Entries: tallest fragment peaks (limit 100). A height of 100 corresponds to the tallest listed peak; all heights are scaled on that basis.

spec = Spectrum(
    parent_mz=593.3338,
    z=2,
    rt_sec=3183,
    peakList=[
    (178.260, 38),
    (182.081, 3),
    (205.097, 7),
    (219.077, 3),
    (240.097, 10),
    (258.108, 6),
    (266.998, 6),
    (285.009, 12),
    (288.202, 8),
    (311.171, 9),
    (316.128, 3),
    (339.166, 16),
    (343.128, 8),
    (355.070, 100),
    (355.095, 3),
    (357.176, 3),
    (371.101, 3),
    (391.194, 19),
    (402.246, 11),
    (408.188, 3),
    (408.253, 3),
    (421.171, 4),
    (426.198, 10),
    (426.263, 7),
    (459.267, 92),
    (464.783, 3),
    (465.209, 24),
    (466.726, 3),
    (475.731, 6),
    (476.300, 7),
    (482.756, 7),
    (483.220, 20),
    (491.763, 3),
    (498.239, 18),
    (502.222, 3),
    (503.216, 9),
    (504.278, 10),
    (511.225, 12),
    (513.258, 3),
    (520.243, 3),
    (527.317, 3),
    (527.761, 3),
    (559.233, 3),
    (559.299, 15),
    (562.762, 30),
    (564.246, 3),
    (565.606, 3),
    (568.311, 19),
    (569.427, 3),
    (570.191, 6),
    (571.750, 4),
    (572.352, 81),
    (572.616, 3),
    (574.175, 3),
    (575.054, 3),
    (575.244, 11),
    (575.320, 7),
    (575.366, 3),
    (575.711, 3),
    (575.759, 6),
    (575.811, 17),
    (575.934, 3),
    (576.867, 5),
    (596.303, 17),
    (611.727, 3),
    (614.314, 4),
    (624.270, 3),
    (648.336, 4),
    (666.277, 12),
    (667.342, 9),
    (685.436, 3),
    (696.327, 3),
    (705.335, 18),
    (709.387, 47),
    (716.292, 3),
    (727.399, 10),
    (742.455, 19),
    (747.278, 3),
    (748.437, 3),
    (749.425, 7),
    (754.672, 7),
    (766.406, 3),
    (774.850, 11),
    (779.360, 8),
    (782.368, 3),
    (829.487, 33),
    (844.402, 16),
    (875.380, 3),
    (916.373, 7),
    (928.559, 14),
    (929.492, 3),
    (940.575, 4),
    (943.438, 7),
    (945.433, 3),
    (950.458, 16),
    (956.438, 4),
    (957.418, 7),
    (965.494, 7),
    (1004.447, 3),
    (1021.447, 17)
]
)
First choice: EQVSGIIGNLR
Certainty: 99%
Modified residues: none; Calculated monoisotopic mass: 1184.6513 Da; Error: +1.4 ppm; Explained intensity: 38%; Bond coverage: 8 of 10; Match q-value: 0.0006; Taxon: Homo sapiens; Measured neutral mass: 1184.653 Da; Order taken from the database: E1-Q2, L10-R11
Peaks accounted for: 240.10 is b(2)-H2O | 258.11 is b(2) | 288.20 is y(2) | 339.17 is b(3)-H2O | 357.18 is b(3) | 402.25 is y(3) | 426.20 is b(4)-H2O | 459.27 is y(4) | 464.78 is y(9)^2 | 483.22 is b(5)-H2O | 572.35 is y(5) | 596.30 is b(6)-H2O | 614.31 is b(6) | 685.44 is y(6) | 709.39 is b(7)-H2O | 727.40 is b(7) | 742.46 is y(7) | 766.41 is b(8)-H2O | 829.49 is y(8) | 928.56 is y(9)

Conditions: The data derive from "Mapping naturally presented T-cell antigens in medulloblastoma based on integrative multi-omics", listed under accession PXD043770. The sample material stems from Homo sapiens. Sample conditions: material: brain tumor tissue; clinical group: medulloblastoma; extract: HLA class I immunoprecipitation (W6/32). No digest: the peptides were measured without adding a protease. The peptide ions were fragmented by CID; the mass spectrometer was Orbitrap Fusion Lumos.